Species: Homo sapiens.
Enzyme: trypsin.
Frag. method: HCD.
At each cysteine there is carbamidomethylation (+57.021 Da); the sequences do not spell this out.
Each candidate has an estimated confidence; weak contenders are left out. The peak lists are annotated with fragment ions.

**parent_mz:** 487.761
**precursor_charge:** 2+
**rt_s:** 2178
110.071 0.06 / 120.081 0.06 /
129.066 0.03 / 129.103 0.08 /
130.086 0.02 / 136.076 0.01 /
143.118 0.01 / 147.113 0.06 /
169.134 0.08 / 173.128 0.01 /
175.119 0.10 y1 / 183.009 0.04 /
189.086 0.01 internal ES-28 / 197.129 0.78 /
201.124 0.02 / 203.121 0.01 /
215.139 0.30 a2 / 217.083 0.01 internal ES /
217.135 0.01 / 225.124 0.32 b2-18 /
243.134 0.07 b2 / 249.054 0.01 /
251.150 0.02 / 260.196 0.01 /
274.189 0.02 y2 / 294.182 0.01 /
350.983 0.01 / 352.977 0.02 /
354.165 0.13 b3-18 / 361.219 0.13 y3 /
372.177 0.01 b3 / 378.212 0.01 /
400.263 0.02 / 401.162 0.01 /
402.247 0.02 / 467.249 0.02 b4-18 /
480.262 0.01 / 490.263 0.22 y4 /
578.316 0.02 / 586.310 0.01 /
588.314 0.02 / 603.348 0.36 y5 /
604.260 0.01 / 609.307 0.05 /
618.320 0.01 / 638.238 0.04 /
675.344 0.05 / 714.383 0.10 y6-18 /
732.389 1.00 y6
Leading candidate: [Acetyl]-SIELESVR
P(correct): 99%
Modifications: acetylation on the N-terminus
Elemental formula: C41H71N11O16
Monoisotopic mass: 973.5080 Da
Share of listed intensity explained: 63%
Cleavages seen: 6 of 7
From protein: Neurofilament medium polypeptide (NEFM, P07197)
Location: 328-335
Protein's organism: Homo sapiens